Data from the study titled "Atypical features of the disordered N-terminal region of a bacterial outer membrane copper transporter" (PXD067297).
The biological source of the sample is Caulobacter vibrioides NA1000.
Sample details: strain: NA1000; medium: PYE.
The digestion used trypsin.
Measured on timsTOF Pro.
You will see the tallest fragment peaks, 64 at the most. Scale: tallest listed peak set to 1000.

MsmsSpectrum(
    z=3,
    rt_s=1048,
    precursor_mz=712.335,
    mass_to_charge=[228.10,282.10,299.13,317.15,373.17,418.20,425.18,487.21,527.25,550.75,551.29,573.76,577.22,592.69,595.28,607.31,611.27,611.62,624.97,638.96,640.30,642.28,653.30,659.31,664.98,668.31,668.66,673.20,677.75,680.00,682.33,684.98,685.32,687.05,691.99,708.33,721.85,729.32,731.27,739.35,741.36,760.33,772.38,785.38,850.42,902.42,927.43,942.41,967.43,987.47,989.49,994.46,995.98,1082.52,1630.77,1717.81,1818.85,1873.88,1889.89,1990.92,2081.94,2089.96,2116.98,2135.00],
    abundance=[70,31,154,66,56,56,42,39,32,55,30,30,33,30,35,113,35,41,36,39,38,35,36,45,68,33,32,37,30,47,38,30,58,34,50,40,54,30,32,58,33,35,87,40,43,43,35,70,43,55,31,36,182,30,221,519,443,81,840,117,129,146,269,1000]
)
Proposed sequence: (+57.02)-STATSSTTSQHHIMGVYNR
Estimated probability: 85%
PTMs: carbamidomethylation on the N-terminus
Formula: C87H139N29O32S
Monoisotopic mass: 2133.9862 Da
Matched intensity: 65%
Bond coverage: 11 of 18
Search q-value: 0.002
From protein: Acetylornithine aminotransferase 2 (argD2, Q9A652)
Location: 2-20
Measured neutral mass: 2133.983 Da
Ions assigned: 228.10: b2-H2O; 299.13: b3-H2O; 317.15: b3; 418.20: b4; 487.21: b5-H2O; 551.29: y4; 573.76: b11++; 642.28: b12++; 721.85: y12++; 739.35: y6; 772.38: y13++; 850.42: y15-H2O++; 987.47: y18-NH3++; 989.49: y8; 995.98: y18++; 1630.77: y14; 1717.81: y15; 1818.85: y16; 1889.89: y17; 1990.92: y18; 2135.00: precursor